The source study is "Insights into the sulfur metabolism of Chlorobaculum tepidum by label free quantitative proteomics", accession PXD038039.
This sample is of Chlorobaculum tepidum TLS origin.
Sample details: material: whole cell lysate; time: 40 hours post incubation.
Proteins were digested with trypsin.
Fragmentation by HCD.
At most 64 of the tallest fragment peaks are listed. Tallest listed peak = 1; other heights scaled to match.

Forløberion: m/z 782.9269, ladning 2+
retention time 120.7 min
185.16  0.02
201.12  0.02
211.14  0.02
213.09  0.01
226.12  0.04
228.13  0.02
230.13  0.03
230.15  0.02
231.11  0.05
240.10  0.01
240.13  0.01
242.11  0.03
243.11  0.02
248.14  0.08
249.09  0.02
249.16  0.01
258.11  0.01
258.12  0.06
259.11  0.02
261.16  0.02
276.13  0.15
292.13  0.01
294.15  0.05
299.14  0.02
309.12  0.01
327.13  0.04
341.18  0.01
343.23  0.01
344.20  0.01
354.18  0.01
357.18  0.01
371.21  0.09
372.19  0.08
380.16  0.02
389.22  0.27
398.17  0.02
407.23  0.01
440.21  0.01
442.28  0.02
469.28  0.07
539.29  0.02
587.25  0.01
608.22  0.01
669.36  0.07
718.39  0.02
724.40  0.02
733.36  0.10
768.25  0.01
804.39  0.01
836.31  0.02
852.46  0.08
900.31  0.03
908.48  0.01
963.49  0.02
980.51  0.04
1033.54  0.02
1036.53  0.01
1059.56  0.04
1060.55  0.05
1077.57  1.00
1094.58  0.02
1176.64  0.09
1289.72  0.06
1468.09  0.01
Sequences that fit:
#1 QFLVPQGASYTVVR [0.90]
Molecular formula: C72H113N19O20 | Share of listed intensity explained: 70% | Backbone bonds with an ion: 6 of 13 | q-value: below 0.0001 | Source protein: Calcineurin-like phosphoesterase domain-containing protein (CT0725, Q8KEG4) | Residues: 396-409 | Taxon: Chlorobaculum tepidum | Neutral mass: 1563.839 Da
Assigned peaks: [(201.12, "internal TV"), (226.12, "internal PQ"), (248.14, "a2"), (258.12, "b2-H2O"), (259.11, "b2-NH3"), (261.16, "internal FL"), (276.13, "b2"), (354.18, "internal PQGA"), (371.21, "b3-H2O"), (372.19, "b3-NH3"), (389.22, "b3"), (539.29, "y10 2+"), (724.40, "y6"), (852.46, "y8"), (963.49, "y9-NH3"), (980.51, "y9"), (1059.56, "y10-H2O"), (1060.55, "y10-NH3"), (1077.57, "y10"), (1176.64, "y11"), (1289.72, "y12")]